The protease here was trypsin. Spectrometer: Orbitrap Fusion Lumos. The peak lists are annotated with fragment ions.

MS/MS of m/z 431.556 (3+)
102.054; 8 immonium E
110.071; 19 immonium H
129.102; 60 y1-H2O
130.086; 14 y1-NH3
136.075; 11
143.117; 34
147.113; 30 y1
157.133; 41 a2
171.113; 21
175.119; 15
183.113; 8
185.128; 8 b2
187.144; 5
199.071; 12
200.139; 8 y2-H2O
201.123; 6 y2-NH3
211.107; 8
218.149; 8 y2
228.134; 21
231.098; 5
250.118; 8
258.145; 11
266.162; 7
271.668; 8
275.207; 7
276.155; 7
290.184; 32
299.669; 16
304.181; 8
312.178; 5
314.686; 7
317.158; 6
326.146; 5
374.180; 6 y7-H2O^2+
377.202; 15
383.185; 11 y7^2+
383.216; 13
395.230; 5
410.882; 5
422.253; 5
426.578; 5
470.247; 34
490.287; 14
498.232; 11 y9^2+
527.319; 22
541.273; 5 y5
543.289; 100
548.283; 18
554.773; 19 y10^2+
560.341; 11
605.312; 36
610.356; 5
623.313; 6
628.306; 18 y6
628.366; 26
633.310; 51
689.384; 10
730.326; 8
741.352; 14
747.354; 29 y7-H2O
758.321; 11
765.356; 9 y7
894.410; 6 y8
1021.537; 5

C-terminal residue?
Residue: lysine (K).

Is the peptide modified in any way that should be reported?
No modifications to list.

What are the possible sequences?
AILTEHSEGHAK
Confidence: 99%

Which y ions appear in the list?
y1, y2, y5, y6, y7, y8, y9 and y10.

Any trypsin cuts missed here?
Zero missed sites.